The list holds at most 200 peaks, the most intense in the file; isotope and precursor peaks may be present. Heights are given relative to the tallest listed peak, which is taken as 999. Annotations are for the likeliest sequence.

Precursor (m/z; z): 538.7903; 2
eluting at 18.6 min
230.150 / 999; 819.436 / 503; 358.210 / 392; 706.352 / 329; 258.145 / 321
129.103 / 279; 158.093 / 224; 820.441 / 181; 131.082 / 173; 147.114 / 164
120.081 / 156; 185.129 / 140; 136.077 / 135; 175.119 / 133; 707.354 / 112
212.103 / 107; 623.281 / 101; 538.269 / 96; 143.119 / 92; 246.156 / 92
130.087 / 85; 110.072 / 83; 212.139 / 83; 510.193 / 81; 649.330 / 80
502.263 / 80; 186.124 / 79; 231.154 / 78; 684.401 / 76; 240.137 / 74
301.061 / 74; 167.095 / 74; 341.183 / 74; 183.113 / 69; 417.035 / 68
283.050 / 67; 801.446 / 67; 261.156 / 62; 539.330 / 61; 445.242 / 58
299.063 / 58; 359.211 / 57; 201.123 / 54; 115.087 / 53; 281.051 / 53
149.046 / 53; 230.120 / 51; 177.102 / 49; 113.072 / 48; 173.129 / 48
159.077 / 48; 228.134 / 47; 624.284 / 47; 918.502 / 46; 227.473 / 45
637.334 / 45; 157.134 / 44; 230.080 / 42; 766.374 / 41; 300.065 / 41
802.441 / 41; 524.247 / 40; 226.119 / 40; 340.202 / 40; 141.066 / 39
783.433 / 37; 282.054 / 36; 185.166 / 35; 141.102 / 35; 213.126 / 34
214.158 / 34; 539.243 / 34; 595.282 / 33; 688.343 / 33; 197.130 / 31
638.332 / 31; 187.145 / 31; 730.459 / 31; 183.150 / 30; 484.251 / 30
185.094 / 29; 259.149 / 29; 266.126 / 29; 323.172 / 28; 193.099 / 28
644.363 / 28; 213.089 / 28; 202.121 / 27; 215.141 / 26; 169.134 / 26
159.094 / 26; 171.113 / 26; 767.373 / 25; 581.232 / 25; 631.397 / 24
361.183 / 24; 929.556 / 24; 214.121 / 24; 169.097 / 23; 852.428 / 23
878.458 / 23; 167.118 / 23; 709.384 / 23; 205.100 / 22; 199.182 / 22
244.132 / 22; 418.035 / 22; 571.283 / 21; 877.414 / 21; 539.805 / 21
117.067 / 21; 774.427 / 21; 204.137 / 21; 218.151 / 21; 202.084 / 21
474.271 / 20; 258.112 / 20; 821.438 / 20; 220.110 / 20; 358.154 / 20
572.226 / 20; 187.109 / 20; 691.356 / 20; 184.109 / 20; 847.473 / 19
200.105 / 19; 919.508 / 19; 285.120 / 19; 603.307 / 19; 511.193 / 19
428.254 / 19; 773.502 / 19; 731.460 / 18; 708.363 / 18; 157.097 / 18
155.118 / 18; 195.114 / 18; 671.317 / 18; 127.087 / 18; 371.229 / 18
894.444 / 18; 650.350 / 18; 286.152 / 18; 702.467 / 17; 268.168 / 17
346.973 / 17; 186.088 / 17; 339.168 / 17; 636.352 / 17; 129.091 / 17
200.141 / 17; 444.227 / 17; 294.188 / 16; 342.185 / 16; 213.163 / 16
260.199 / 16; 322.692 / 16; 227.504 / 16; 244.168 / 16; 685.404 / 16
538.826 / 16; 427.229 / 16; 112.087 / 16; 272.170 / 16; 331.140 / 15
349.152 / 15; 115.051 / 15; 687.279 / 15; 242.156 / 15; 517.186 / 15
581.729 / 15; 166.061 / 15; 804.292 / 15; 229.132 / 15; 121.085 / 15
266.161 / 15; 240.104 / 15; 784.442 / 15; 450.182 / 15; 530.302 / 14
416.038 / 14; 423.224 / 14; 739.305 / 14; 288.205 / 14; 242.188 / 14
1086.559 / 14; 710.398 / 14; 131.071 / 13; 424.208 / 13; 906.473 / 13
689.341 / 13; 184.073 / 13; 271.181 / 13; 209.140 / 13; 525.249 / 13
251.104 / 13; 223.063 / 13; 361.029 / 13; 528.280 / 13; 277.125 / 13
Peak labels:
mz,ion
147.11,y(1) +K
261.16,y(2) +N
358.21,y(3) +P
445.24,y(4) +S
502.26,y(5) +G
649.33,y(6) +F
706.35,y(7) +G
819.44,y(8) +I
918.50,y(9) +V
159.08,b(1) +(cam)-T
258.15,b(2) +V
371.23,b(3) +I
428.25,b(4) +G
129.10,y(1)-H2O
130.09,y(1)-NH3
244.13,y(2)-NH3
341.18,y(3)-NH3
427.23,y(4)-H2O
484.25,y(5)-H2O
688.34,y(7)-H2O
240.14,b(2)-H2O
131.08,a(1)
230.15,a(2)
143.12,IG-CO internal
157.10,SP-CO internal
171.11,IG internal
184.11,PN-CO internal
185.09,SP internal
212.10,PN internal
349.15,GFGS internal
120.08,imm F
121.09,imm F iso1
231.15,a(2) iso1
259.15,b(2) iso1
342.19,y(3)-NH3 iso1
359.21,y(3) iso1
689.34,y(7)-H2O iso1
707.35,y(7) iso1
708.36,y(7) iso2
820.44,y(8) iso1
821.44,y(8) iso2
919.51,y(9) iso1
Putative IDs: {"(cam)-TVIGFGSPNK": "good"}
PTMs: carbamidomethylation on the N-terminus; Elemental formula: C48H77N13O15; Precursor mass error: -0.2 ppm; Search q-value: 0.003; Precursor neutral mass: 1075.566 Da

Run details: Protease: trypsin. Fragmentation was carried out by HCD, with Q Exactive HF as the instrument.